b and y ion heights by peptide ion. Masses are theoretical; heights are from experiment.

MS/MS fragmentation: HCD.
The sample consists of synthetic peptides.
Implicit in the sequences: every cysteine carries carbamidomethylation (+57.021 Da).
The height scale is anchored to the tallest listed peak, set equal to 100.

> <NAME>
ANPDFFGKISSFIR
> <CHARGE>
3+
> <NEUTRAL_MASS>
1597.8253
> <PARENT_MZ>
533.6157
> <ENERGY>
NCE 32
175.119=8 <y1>
186.087=32 <b2>
288.203=3 <y2>
361.713=1 <y6++>
425.761=3 <y7++>
435.271=6 <y3>
454.272=9 <y8++>
522.303=15 <y4>
527.806=16 <y9++>
601.340=36 <y10++>
609.336=54 <y5>
658.854=33 <y11++>
707.380=100 <y12++>
722.420=34 <y6>
764.401=2 <y13++>
850.515=7 <y7>
907.536=28 <y8>
1054.604=12 <y9>
1201.673=4 <y10>
1316.700=2 <y11>
$$$$

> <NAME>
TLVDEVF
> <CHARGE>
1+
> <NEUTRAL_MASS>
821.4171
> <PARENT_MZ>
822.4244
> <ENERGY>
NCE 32
166.086=8 <y1>
215.139=100 <b2>
265.155=13 <y2>
314.207=19 <b3>
394.197=2 <y3>
429.234=29 <b4>
558.277=32 <b5>
657.345=5 <b6>
$$$$

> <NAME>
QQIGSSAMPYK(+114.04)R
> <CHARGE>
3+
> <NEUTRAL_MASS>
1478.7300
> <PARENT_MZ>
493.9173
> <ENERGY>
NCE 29
175.119=4 <y1>
257.124=4 <b2>
339.190=37 <y4++>
370.208=2 <b3>
404.710=3 <y5++>
417.257=4 <y2>
427.230=1 <b4>
514.262=1 <b5>
580.320=13 <y3>
601.294=4 <b6>
672.331=10 <b7>
677.373=100 <y4>
808.413=7 <y5>
879.451=1 <y6>
$$$$

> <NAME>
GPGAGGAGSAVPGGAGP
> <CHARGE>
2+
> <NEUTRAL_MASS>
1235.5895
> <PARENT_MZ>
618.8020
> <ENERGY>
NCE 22
116.071=19 <y1>
173.092=30 <y2>
212.103=2 <b3>
244.129=4 <y3>
283.140=5 <b4>
301.151=2 <y4>
340.162=9 <b5>
358.172=2 <y5>
455.225=100 <y6>
468.220=2 <b7>
525.242=2 <b8>
554.293=4 <y7>
683.311=4 <b10>
769.384=1 <y10>
782.379=66 <b11>
879.432=1 <b12>
936.453=2 <b13>
993.475=5 <b14>
1064.512=25 <b15>
1121.533=18 <b16>
$$$$

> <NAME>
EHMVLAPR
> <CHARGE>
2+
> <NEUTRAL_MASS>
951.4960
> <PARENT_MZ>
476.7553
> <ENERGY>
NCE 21
175.119=2 <y1>
267.109=82 <b2>
272.172=19 <y2>
343.209=42 <y3>
398.149=38 <b3>
412.234=37 <y7++>
456.293=70 <y4>
497.218=18 <b4>
555.361=58 <y5>
610.302=8 <b5>
681.339=5 <b6>
686.402=100 <y6>
$$$$

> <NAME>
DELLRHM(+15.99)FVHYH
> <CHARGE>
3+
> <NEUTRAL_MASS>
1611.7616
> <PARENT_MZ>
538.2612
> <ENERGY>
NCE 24
156.077=76 <y1>
245.077=55 <b2>
319.140=17 <y2>
358.161=15 <b3>
382.706=11 <b6++>
425.189=12 <y6++>
456.224=19 <b7++>
471.245=4 <b4>
493.719=10 <y7++>
529.758=16 <b8++>
555.267=7 <y4>
571.769=30 <y8++>
579.292=10 <b9++>
627.346=8 <b5>
628.311=85 <y9++>
647.822=52 <b10++>
684.853=100 <y10++>
702.336=12 <y5>
729.353=36 <b11++>
764.405=9 <b6>
849.371=5 <y6>
986.430=2 <y7>
1157.577=4 <b9>
$$$$

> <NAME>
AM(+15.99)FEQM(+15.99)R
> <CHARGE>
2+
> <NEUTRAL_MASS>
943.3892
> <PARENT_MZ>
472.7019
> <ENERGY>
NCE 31
175.119=11 <y1>
219.080=32 <b2>
322.154=7 <y2>
363.666=4 <y5++>
366.148=4 <b3>
437.183=5 <y6++>
450.213=22 <y3>
579.255=34 <y4>
726.324=100 <y5>
$$$$

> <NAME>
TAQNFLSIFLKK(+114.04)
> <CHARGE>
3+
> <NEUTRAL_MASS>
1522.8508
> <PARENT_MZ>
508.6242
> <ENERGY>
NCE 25
173.092=26 <b2>
261.156=13 <y1>
301.151=6 <b3>
325.205=20 <y4++>
381.747=11 <y5++>
389.251=23 <y2>
415.194=10 <b4>
425.263=8 <y6++>
481.805=5 <y7++>
502.335=38 <y3>
555.340=7 <y8++>
562.262=45 <b5>
612.361=7 <y9++>
649.403=100 <y4>
675.346=10 <b6>
676.390=23 <y10++>
711.909=5 <y11++>
762.378=11 <b7>
762.487=18 <y5>
849.519=54 <y6>
875.462=3 <b8>
962.603=7 <y7>
1022.531=1 <b9>
1109.672=3 <y8>
$$$$

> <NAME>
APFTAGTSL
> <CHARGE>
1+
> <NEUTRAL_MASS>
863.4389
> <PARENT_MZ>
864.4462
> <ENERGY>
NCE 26
169.097=19 <b2>
219.134=7 <y2>
316.166=23 <b3>
320.182=4 <y3>
377.203=7 <y4>
417.213=100 <b4>
448.240=15 <y5>
488.250=96 <b5>
545.272=52 <b6>
549.288=57 <y6>
646.320=71 <b7>
696.356=15 <y7>
733.352=41 <b8>
793.409=30 <y8>
$$$$

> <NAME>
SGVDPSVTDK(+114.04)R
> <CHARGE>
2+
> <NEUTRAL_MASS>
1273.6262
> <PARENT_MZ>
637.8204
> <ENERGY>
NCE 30
145.061=6 <b2>
175.119=3 <y1>
244.129=19 <b3>
359.156=31 <b4>
410.220=1 <y6++>
417.257=26 <y2>
456.209=2 <b5>
458.746=68 <y7++>
516.259=17 <y8++>
532.284=6 <y3>
543.241=2 <b6>
633.331=31 <y4>
642.309=3 <b7>
732.400=13 <y5>
819.432=22 <y6>
858.384=1 <b9>
916.485=100 <y7>
1031.512=25 <y8>
$$$$

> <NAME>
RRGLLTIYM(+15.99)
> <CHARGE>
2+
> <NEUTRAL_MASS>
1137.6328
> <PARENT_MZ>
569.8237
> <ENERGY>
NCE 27
166.053=47 <y1>
298.703=2 <b5++>
313.210=8 <b2>
329.117=61 <y2>
349.227=10 <b6++>
370.231=1 <b3>
405.769=31 <b7++>
442.201=5 <y3>
483.315=2 <b4>
487.301=100 <b8++>
596.399=3 <b5>
810.531=9 <b7>
973.594=7 <b8>
982.539=1 <y8>
$$$$